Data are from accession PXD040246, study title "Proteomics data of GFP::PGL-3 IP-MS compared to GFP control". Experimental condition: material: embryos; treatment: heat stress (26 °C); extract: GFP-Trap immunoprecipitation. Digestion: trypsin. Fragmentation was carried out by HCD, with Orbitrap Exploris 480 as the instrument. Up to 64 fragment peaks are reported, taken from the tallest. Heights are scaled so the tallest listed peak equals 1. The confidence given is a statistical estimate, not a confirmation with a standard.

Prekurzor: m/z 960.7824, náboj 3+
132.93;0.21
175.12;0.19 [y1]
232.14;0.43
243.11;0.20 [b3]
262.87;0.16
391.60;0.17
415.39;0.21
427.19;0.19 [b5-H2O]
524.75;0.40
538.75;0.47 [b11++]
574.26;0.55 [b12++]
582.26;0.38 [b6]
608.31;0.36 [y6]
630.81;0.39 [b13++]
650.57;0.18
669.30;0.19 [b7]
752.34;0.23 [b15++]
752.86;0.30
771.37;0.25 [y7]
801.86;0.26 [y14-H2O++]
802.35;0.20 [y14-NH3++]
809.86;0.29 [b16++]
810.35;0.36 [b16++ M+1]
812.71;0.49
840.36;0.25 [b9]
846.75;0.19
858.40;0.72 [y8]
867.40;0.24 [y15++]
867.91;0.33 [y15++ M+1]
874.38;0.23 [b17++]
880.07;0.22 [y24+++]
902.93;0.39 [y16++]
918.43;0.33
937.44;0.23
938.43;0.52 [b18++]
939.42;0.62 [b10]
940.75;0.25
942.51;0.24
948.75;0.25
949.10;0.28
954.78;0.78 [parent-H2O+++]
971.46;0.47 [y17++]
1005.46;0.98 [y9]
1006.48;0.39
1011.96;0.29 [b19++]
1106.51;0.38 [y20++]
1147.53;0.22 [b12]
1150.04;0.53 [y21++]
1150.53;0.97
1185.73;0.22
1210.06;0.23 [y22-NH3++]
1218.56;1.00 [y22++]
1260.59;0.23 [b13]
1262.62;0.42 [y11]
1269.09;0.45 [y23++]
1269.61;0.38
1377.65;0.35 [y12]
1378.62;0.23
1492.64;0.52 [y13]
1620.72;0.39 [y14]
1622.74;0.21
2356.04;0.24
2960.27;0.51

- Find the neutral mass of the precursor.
  M = (m/z − 1.00728) × 3 = 2879.325 Da.

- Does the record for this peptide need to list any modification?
  No, nothing to report.

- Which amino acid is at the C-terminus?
  R, arginine.

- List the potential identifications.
  AGNTTHSGNVHAIQDDEKFSYGTAGFR
P(correct): 0.99